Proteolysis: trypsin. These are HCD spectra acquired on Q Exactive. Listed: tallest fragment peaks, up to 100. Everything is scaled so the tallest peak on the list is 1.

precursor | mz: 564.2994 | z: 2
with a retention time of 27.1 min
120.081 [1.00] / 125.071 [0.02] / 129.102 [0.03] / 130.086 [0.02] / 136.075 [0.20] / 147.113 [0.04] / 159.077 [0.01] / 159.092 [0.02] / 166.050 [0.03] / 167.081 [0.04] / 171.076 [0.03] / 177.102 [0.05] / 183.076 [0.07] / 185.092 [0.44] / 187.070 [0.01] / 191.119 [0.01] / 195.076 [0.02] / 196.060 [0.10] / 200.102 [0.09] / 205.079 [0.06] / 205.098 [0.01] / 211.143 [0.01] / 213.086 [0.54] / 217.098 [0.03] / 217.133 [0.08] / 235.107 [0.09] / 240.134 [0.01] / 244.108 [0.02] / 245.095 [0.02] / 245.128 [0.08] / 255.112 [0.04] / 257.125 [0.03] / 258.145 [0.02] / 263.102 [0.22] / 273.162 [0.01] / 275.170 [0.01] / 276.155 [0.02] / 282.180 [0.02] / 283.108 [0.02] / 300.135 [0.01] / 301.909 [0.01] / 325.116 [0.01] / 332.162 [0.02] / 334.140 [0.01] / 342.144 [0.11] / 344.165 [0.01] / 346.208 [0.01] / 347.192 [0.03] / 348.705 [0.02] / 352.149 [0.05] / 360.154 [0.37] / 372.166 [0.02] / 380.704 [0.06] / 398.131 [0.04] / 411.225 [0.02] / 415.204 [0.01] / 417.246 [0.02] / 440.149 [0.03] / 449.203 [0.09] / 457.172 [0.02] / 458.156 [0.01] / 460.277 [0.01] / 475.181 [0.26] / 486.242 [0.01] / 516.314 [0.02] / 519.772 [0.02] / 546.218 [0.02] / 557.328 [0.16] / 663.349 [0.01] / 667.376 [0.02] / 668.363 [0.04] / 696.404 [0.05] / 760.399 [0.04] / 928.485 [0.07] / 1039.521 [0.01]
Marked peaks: 147.113: y1, 276.155: y2, 347.192: y3, 460.277: y4, 557.328: y5, 928.485: y8, 200.102: b2, 257.125: b3, 129.102: y1-H2O, 130.086: y1-NH3, 258.145: y2-H2O, 667.376: y6-H2O, 668.363: y6-NH3, 1039.521: y9-NH3, 519.772: y9-H2O++, 183.076: b2-NH3, 159.092: imm(W)
Proposed sequence: AQGWQPLAEK (0.90)
PTMs: none
Calculated mass: 1126.5771 Da
Precursor error: +6.3 ppm
Backbone bonds with an ion: 7 of 9
Neutral mass: 1126.584 Da
Peptide ends: one end was not made by the enzyme